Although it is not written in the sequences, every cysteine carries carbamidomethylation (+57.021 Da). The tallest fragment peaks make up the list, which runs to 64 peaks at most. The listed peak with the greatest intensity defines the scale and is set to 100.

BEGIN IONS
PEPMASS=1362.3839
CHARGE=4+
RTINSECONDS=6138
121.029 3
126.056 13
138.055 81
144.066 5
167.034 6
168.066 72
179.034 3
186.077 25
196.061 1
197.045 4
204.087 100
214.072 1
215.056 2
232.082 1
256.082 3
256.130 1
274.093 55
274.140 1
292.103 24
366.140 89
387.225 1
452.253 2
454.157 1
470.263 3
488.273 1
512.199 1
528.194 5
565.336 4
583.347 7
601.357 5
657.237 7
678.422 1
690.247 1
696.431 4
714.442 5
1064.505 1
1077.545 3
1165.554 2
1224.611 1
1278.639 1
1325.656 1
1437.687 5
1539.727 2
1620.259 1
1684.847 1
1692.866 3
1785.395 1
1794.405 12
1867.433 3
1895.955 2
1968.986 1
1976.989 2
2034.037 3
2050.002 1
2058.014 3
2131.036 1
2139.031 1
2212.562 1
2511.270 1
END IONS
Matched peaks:
| m/z | ion |
|---|---|
| 1968.986 | y19 |
| 274.140 | b3 +SSV |
| 387.225 | b4 +L |
| 488.273 | b5 +T |
| 601.357 | b6 +L |
| 714.442 | b7 +I |
| 2511.270 | b23 |
| 256.130 | b3-H2O |
| 470.263 | b5-H2O |
| 583.347 | b6-H2O |
| 696.431 | b7-H2O |
| 138.055 | ox HexNAc fragment |
| 144.066 | ox HexNAc fragment |
| 168.066 | ox HexNAc-2H2O |
| 186.077 | ox HexNAc-H2O |
| 204.087 | ox HexNAc |
| 366.140 | ox HexHexNAc |
| 512.199 | ox HexHexNAcFuc |
| 528.194 | ox Hex2HexNAc |
| 1692.866 | Y0++ |
| 1794.405 | Y1++ |
| 1867.433 | Y1+Fuc++ |
| 1895.955 | Y2++ |
| 2058.014 | Y4++ |
| 2139.031 | Y5++ |
Shortlist:
#1 SSVLTLIPQPQDHGTSLTCQVTFPGASVTTNK with an N-glycan of about 2061 Da, composition not settled, taking the precursor as the M+1 isotope peak, high
Neutral mass: 5445.506 Da

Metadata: Sample from Homo sapiens. Conditions of this sample: strain: A375 melanoma cell line; material: cells; extract: streptavidin enrichment of biotinylated proteins. Digestion protease: trypsin. MS/MS on Q Exactive, fragmentation by HCD.